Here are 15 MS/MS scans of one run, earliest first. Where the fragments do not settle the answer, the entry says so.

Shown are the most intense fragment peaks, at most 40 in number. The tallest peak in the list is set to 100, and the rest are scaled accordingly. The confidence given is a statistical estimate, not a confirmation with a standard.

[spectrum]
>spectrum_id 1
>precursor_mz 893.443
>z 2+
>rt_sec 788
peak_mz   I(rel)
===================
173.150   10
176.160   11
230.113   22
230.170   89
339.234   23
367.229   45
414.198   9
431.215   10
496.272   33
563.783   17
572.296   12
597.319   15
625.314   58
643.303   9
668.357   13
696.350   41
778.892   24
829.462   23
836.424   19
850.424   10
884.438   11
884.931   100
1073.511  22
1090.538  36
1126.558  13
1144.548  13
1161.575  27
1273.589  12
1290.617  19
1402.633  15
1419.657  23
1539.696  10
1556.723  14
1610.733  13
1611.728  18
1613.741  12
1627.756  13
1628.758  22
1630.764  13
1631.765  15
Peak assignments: y2 (230.113) | intact tag (230.170) | a1 (339.234) | b1 (367.229) | int. PTTN (414.198) | b2 (496.272) | b8-NH3^2+ (563.783) | b8^2+ (572.296) | a3 (597.319) | b3 (625.314) | y6 (643.303) | a4 (668.357) | b4 (696.350) | b12^2+ (778.892) | b6 (850.424) | prec-H2O^2+ (884.438) | prec-NH3^2+ (884.931) | y10-NH3 (1073.511) | y10 (1090.538) | b8-NH3 (1126.558) | y11-NH3 (1144.548) | y11 (1161.575) | y12-NH3 (1273.589) | y12 (1290.617) | y13-NH3 (1402.633) | y13 (1419.657)
Best hit: [+229.1629]-HEEAPGHRPTTNPN
Est. probability: 99%
Matched intensity: 78%
Protein match: Cysteine and glycine-rich protein 1 (Csrp1, P47875)
Specificity: one end was not made by the enzyme

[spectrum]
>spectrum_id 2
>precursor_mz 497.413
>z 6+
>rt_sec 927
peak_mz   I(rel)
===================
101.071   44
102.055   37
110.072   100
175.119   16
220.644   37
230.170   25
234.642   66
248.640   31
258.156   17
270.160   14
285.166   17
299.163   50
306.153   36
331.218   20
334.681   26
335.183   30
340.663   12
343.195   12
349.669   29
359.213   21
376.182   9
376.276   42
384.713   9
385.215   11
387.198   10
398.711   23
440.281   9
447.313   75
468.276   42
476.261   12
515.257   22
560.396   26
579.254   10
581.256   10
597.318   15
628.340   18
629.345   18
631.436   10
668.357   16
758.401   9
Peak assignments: Q immonium (101.071) | E immonium (102.055) | H immonium (110.072) | intact tag (230.170) | b2^2+ (248.640) | b3^2+ (306.153) | a1 (331.218) | b4-H2O^2+ (340.663) | b4^2+ (349.669) | b1 (359.213) | b5-H2O^2+ (376.182) | y1 (376.276) | y2 (447.313) | a2 (468.276) | y11^3+ (476.261) | y3 (560.396) | b9-H2O^2+ (581.256) | y4 (631.436)
Best hit: [+229.1629]-EHDSAEGSHTSGQSN[+0.9840]GRDHQALAK[+229.1629] with an M+1 precursor
Est. probability: 75%
Alternatives: [+229.1629]-EHDSAEGSHTSGQSNGRDHQ[+0.9840]ALAK[+229.1629] with an M+1 precursor 5%; [+229.1629]-EHDSAEGSHTSGQ[+0.9840]SNGRDHQALAK[+229.1629] with an M+1 precursor 5%; something unlisted 15%

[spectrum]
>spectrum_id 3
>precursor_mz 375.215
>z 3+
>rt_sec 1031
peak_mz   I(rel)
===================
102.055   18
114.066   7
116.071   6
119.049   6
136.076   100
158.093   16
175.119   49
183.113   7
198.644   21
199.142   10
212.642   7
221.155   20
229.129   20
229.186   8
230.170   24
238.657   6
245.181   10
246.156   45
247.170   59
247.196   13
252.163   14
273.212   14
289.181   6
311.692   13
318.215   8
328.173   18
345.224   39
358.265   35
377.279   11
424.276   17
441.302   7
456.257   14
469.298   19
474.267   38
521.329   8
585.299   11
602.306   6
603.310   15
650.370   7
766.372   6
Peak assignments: E immonium (102.055) | Y immonium (136.076) | y1-NH3 (158.093) | y1 (175.119) | y2-NH3 (229.129) | intact tag (230.170) | y2 (246.156) | b2-H2O^2+ (252.163) | y3 (345.224) | y4-H2O (456.257) | y4 (474.267) | b2 (521.329) | y5-H2O (585.299) | y5 (603.310) | b3 (650.370) | y6 (766.372)
Best hit: K[+229.1629]YEEVAR
Est. probability: 50%
Alternatives: [+229.1629]-KYEEVAR 45%
The doubt is over which residue is modified.

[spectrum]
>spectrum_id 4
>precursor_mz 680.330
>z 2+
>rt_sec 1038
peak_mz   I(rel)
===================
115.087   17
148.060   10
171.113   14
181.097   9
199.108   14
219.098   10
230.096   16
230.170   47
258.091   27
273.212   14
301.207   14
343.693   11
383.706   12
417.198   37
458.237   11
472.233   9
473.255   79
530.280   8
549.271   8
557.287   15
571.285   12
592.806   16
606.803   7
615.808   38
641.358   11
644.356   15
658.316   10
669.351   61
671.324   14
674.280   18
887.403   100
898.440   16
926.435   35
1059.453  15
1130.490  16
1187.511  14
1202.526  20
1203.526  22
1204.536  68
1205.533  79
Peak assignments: y1 (148.060) | int. PT-CO (171.113) | int. PT-H2O (181.097) | int. PT (199.108) | y2 (219.098) | int. PC[+57.0215]-CO (230.096) | intact tag (230.170) | int. PC[+57.0215] (258.091) | a1 (273.212) | b1 (301.207) | b5^2+ (343.693) | b6-NH3^2+ (383.706) | y4 (417.198) | b7^2+ (472.233) | b3 (473.255) | b4 (530.280) | b9^2+ (571.285) | b10^2+ (606.803) | b5-NH3 (669.351) | prec-H2O^2+ (671.324) | y6 (674.280) | y8 (887.403) | b7-NH3 (926.435) | y10 (1059.453)
Best hit: [+229.1629]-AGDGRPC[+57.0215]PTAE
Est. probability: 99%
Matched intensity: 61%
Protein match: Sequestosome-1 (Sqstm1, O08623)
Specificity: one end was not made by the enzyme

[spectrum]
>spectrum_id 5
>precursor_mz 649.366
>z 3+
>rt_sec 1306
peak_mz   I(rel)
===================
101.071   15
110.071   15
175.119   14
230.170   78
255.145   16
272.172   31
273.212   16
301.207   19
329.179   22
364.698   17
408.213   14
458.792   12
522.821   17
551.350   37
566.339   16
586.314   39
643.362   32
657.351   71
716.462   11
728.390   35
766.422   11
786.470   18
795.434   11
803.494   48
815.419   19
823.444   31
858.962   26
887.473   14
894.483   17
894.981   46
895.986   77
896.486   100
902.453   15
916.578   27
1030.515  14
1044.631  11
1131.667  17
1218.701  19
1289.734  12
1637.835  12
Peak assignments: Q immonium (101.071) | y1 (175.119) | intact tag (230.170) | y2-NH3 (255.145) | y2 (272.172) | a1 (273.212) | b1 (301.207) | int. SQL (329.179) | y6^2+ (458.792) | y7^2+ (522.821) | y8^2+ (566.339) | b6 (586.314) | prec-H2O^3+ (643.362) | b7 (657.351) | y4 (716.462) | b8 (728.390) | y14^2+ (766.422) | y5-NH3 (786.470) | y5 (803.494) | b9 (815.419) | y16^2+ (823.444) | b10 (902.453) | y6 (916.578) | b11 (1030.515) | y7 (1044.631) | y8 (1131.667) | y9 (1218.701) | y10 (1289.734)
Best hit: [+229.1629]-AGGGGGAASSQLSSK[+229.1629]PR
Est. probability: 99%
Matched intensity: 64%

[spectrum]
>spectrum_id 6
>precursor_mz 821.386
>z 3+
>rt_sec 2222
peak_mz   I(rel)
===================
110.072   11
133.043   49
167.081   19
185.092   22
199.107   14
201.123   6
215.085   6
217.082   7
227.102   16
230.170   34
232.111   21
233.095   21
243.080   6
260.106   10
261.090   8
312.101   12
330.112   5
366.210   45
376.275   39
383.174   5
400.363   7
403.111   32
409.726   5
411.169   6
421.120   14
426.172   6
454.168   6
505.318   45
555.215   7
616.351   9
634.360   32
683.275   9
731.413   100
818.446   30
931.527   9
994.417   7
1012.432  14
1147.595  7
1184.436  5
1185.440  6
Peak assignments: H immonium (110.072) | C(cam) immonium (133.043) | int. SP-H2O (167.081) | int. SP (185.092) | int. PE-CO (199.107) | int. LS (201.123) | int. TD (217.082) | int. PE (227.102) | intact tag (230.170) | int. C[+57.0215]V-CO (232.111) | a2 (233.095) | b2-H2O (243.080) | int. C[+57.0215]V (260.106) | b2 (261.090) | y4^2+ (366.210) | y1 (376.275) | b3-H2O (403.111) | y5^2+ (409.726) | b3 (421.120) | y2 (505.318) | y3-H2O (616.351) | y3 (634.360) | y4 (731.413) | y5 (818.446) | y6 (931.527) | y8 (1147.595) | b11-H2O (1184.436) | b11-H2O 13C (1185.440)
Best hit: EMC[+57.0215]VSGGDHTQLTDLSPEEK[+229.1629]
Est. probability: 90%
Matched intensity: 87%
Protein match: A-kinase anchor protein 12 (Akap12, Q5QD51)

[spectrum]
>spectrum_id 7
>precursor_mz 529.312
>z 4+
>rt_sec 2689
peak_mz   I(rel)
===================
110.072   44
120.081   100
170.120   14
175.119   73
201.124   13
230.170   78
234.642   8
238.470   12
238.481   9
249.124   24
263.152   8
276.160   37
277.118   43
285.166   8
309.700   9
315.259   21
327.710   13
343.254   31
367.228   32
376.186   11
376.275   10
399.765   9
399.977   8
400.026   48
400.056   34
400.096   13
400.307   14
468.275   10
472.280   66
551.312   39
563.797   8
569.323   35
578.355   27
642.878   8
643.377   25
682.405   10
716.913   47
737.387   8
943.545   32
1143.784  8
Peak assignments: H immonium (110.072) | F immonium (120.081) | y1 (175.119) | intact tag (230.170) | b2^2+ (234.642) | int. FE-CO (249.124) | b3-H2O^2+ (276.160) | int. FE (277.118) | b3^2+ (285.166) | b1 (367.228) | int. FEV (376.186) | b2 (468.275) | y6^2+ (472.280) | b3-H2O (551.312) | b3 (569.323) | y8^2+ (578.355) | y9^2+ (642.878) | y9^2+ 13C (643.377) | b4 (682.405) | y6 (943.545)
Best hit: [+229.1629]-HTTIFEVLPQK[+229.1629]ADR with an M+1 precursor
Est. probability: 99%
Matched intensity: 68%

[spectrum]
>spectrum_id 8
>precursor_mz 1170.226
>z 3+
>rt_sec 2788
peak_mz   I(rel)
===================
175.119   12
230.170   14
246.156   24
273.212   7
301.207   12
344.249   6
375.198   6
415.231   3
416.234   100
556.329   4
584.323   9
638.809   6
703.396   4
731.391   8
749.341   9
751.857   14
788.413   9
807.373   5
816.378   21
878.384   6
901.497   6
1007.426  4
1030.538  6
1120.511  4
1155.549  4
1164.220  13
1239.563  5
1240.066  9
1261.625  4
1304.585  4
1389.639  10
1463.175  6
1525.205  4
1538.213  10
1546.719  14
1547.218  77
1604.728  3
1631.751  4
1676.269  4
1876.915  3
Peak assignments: y1 (175.119) | intact tag (230.170) | y2 (246.156) | a1 (273.212) | b1 (301.207) | y3 (375.198) | b2 (416.234) | a4 (556.329) | b4 (584.323) | y11^2+ (638.809) | a5 (703.396) | b5 (731.391) | y7 (749.341) | y13^2+ (751.857) | b6 (788.413) | y14-H2O^2+ (807.373) | y14^2+ (816.378) | y8 (878.384) | b7 (901.497) | y9 (1007.426) | b8 (1030.538) | y10 (1120.511) | prec-NH3^3+ (1164.220) | y24^2+ (1239.563) | y24^2+ 13C (1240.066) | b11 (1261.625) | y30-NH3^2+ (1538.213) | y30^2+ (1546.719) | y30^2+ 13C (1547.218) | y14 (1631.751) | b18 (1876.915)
Best hit: [+229.1629]-ADPAFGLESSGIAGTASDEPERIEESGTEEAR with an M+1 precursor
Est. probability: 99%
Matched intensity: 91%
Protein match: SWI/SNF related, matrix associated, actin dependent regulator of chromatin, subfamily c, member 2 (Smarcc2, D4A510)

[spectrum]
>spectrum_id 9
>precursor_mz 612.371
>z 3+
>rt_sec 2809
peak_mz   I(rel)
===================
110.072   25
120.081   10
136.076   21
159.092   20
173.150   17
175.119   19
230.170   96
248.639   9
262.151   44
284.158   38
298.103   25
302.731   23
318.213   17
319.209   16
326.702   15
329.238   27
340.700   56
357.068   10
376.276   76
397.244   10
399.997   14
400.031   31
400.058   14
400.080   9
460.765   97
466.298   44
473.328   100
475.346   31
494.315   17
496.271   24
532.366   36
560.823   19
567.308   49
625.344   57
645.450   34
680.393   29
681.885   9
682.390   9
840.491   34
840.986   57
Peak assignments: W immonium (159.092) | intact tag (230.170) | y1 (376.276) | b3^2+ (460.765) | y2 (473.328) | b5^2+ (560.823) | b6^2+ (625.344) | b7^2+ (681.885) | b7^2+ 13C (682.390)
Best hit: [+229.1629]-K[+229.1629]W[+31.9898]DLSELPK[+229.1629]
Est. probability: 90%
Matched intensity: 38%
Protein match: RNA helicase (Ddx17, A6HSS3)

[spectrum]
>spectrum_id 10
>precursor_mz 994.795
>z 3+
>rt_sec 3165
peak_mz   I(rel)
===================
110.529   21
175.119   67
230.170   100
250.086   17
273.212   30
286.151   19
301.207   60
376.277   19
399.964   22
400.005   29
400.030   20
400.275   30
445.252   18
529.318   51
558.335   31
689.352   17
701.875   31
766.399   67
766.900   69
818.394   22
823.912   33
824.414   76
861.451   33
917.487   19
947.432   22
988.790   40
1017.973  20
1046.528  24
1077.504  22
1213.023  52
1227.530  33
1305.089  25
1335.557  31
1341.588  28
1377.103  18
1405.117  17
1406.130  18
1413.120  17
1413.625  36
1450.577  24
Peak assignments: y1 (175.119) | intact tag (230.170) | a1 (273.212) | y2-NH3 (286.151) | b1 (301.207) | b2 (400.275) | y4 (445.252) | b3 (529.318) | y5 (558.335) | b4 (689.352) | y12^2+ (701.875) | y13^2+ (766.399) | y13^2+ 13C (766.900) | b5 (818.394) | y14^2+ (823.912) | y14^2+ 13C (824.414) | y8 (917.487) | b6 (947.432) | prec-NH3^3+ (988.790) | y18^2+ (1017.973) | y9 (1046.528) | b10 (1335.557) | b11 (1450.577)
Best hit: [+229.1629]-AVEC[+57.0215]EEGSEDDESLREMVELAAQR with an M+1 precursor
Est. probability: 90%
Matched intensity: 68%
Protein match: Cleavage and polyadenylation specific factor 3 (Cpsf3, A0A8I5ZTR8)

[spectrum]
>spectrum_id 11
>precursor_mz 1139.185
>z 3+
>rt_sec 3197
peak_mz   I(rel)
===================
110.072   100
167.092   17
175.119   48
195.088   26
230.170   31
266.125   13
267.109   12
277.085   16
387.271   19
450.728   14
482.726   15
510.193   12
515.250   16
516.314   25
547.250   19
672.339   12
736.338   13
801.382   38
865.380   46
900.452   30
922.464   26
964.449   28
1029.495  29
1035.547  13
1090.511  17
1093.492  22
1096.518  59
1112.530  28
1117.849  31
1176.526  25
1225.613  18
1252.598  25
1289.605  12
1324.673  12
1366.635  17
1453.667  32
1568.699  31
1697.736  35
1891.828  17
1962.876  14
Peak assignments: H immonium (110.072) | y1 (175.119) | intact tag (230.170) | int. AGH (266.125) | b4-CH4SO (672.339) | b4 (736.338) | b5-CH4SO (801.382) | b5 (865.380) | b6-CH4SO (900.452) | b6 (964.449) | b7-CH4SO (1029.495) | b7 (1093.492)
Best hit: [+229.1629]-M[+15.9949]TEEEVEMLVAGHEDSN[+0.9840]GC[+57.0215]INYEELLR with an M+2 precursor
Est. probability: 50%
Alternatives: [+229.1629]-M[+15.9949]TEEEVEMLVAGHEDSNGC[+57.0215]IN[+0.9840]YEELLR with an M+2 precursor 10%; something unlisted 40%

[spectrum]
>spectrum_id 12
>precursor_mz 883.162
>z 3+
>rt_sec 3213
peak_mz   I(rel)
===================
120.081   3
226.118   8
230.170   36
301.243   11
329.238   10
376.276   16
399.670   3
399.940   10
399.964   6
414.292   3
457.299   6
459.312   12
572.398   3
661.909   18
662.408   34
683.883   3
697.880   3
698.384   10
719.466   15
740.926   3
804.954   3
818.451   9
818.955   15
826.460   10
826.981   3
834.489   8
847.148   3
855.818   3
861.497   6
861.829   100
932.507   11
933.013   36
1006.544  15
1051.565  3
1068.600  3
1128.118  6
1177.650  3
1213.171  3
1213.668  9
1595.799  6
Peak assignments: F immonium (120.081) | intact tag (230.170) | a1 (301.243) | b1 (329.238) | y1 (376.276) | b2 (457.299) | y2-CH4SO (459.312) | y3-CH4SO (572.398) | b10^2+ (697.880) | b10^2+ 13C (698.384) | y4-CH4SO (719.466) | b12^2+ (818.451) | b12^2+ 13C (818.955) | b5-NH3 (826.460) | y5-CH4SO (834.489) | prec-CH4SO^3+ (861.497) | prec-CH4SO^3+ 13C (861.829) | b14^2+ (932.507) | b14^2+ 13C (933.013) | b7-NH3 (1051.565) | b7 (1068.600)
Best hit: [+229.1629]-VQTERPQPQTLQLDFLM[+15.9949]K[+229.1629] with an M+1 precursor
Est. probability: 45%
Alternatives: [+229.1629]-VQTERPQPQ[+0.9840]TLQLDFLM[+15.9949]K[+229.1629] 10%; [+229.1629]-VQTERPQPQTLQ[+0.9840]LDFLM[+15.9949]K[+229.1629] 5%; something unlisted 40%

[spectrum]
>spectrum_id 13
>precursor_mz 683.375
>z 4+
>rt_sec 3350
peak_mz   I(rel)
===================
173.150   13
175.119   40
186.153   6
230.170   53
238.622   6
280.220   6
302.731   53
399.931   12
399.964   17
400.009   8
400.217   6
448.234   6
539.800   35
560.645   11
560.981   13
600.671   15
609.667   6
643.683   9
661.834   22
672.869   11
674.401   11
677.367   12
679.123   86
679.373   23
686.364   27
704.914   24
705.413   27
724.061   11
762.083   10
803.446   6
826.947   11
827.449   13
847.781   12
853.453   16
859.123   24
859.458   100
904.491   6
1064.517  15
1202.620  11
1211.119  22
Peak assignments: y1 (175.119) | intact tag (230.170) | y3 (448.234) | b5^2+ (539.800) | b8^3+ (560.645) | b8^3+ 13C (560.981) | b9^3+ (609.667) | b7^2+ (661.834) | y5 (674.401) | prec-NH3^4+ (679.123) | prec-NH3^4+ 13C (679.373) | b11^3+ (686.364) | y9^2+ (704.914) | y9^2+ 13C (705.413) | b12^3+ (724.061) | y6 (803.446) | y11^2+ (826.947) | y11^2+ 13C (827.449) | y7 (904.491)
Best hit: [+229.1629]-K[+229.1629]W[+31.9898]GTDEDK[+229.1629]FTEILC[+57.0215]LR
Est. probability: 85%
Alternatives: something unlisted 15%
Matched intensity: 53%
Protein match: Annexin A3 (Anxa3, P14669)

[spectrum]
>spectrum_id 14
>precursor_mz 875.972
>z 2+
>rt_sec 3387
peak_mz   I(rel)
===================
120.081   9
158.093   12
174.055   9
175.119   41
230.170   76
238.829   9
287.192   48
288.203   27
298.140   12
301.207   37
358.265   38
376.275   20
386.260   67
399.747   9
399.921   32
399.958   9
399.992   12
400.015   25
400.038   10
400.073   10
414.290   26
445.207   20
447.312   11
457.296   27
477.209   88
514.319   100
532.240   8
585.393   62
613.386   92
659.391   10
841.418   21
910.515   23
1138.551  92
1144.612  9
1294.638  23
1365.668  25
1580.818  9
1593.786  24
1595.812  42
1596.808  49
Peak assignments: F immonium (120.081) | y1-NH3 (158.093) | y1 (175.119) | intact tag (230.170) | b1 (287.192) | int. PAE (298.140) | a2 (358.265) | b2 (386.260) | int. PAEF (445.207) | b3 (457.296) | y3-NH3 (477.209) | b4 (514.319) | int. PAEFS (532.240) | a5 (585.393) | b5 (613.386) | y6 (841.418) | b8 (910.515) | y9 (1138.551) | b10 (1144.612) | y11 (1294.638) | y12 (1365.668)
Best hit: [+229.1629]-GVAGVPAEFSIW[+31.9898]TR
Est. probability: 85%
Alternatives: something unlisted 15%
Matched intensity: 70%

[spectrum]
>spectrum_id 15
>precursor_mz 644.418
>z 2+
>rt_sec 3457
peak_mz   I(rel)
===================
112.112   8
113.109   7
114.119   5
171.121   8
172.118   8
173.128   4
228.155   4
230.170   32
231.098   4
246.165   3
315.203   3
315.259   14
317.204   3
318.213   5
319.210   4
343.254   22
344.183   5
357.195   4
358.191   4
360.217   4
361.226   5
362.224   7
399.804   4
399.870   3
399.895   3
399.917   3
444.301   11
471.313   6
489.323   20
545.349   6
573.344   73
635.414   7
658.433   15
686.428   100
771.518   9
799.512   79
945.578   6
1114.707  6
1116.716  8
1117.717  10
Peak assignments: intact tag (230.170) | int. TE (231.098) | a1 (315.259) | b1 (343.254) | int. TEI (344.183) | b2 (444.301) | y2-H2O (471.313) | y2 (489.323) | a3 (545.349) | b3 (573.344) | prec-H2O^2+ (635.414) | a4 (658.433) | b4 (686.428) | a5 (771.518) | b5 (799.512) | y6 (945.578)
Best hit: [+229.1629]-LTEIIP[+15.9949]K[+229.1629]
Est. probability: 90%
Matched intensity: 77%
Protein match: Integrin beta (Itgb2, A0A9K3Y824)

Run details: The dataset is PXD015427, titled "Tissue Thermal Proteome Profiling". The sample derives from Rattus norvegicus. Heated tissue or blood lysates processed with modified SP3, trypsin digestion, TMT10 labelling; shotgun LC-MS/MS on Q Exactive and Orbitrap Fusion Lumos. Digestion: trypsin. Ions fragmented via HCD.